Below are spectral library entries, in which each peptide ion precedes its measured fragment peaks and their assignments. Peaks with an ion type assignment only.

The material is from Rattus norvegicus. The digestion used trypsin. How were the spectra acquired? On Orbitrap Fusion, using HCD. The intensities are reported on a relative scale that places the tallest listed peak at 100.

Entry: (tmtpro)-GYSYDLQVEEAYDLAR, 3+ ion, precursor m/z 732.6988
moz 136.076 ab 58 id Imm-Y, moz 158.093 ab 6 id y1-NH3, moz 175.119 ab 29 id y1, moz 185.129 ab 2 id internal LA,
moz 201.087 ab 2 id internal EA, moz 201.124 ab 19 id internal DL-CO, moz 207.113 ab 3 id internal AY-CO, moz 223.108 ab 5 id internal YS-CO,
moz 229.119 ab 13 id internal DL, moz 229.130 ab 7 id y2-NH3, moz 231.098 ab 2 id internal EE-CO, moz 235.108 ab 3 id internal AY,
moz 241.082 ab 5 id internal EE-H2O, moz 242.150 ab 7 id internal LQ, moz 246.156 ab 8 id y2, moz 251.103 ab 4 id internal YS,
moz 259.093 ab 6 id internal EE, moz 279.098 ab 19 id internal YD, moz 305.215 ab 5 id intact tag, moz 312.119 ab 4 id internal EEA-H2O,
moz 330.130 ab 4 id internal EEA, moz 342.214 ab 4 id y3-NH3, moz 350.135 ab 9 id internal AYD, moz 358.161 ab 3 id internal VEE,
moz 359.241 ab 37 id y3, moz 362.236 ab 12 id b1, moz 366.130 ab 5 id internal SYD, moz 392.182 ab 3 id internal YDL,
moz 429.199 ab 2 id internal VEEA, moz 457.242 ab 3 id y4-NH3, moz 474.268 ab 10 id y4, moz 479.178 ab 2 id internal EAYD,
moz 497.305 ab 6 id a2, moz 525.300 ab 26 id b2, moz 584.338 ab 5 id a3, moz 594.322 ab 14 id b3-H2O,
moz 612.333 ab 41 id b3, moz 637.332 ab 12 id y5, moz 708.369 ab 21 id y6, moz 747.401 ab 5 id a4,
moz 757.385 ab 3 id b4-H2O, moz 775.396 ab 10 id b4, moz 819.401 ab 4 id y7-H2O, moz 837.411 ab 18 id y7,
moz 890.422 ab 100 id b5, moz 948.444 ab 6 id y8-H2O, moz 966.455 ab 29 id y8, moz 1003.508 ab 11 id b6,
moz 1065.524 ab 19 id y9, moz 1131.567 ab 5 id b7, moz 1176.557 ab 4 id y10-NH3, moz 1193.583 ab 3 id y10
Probability: 0.99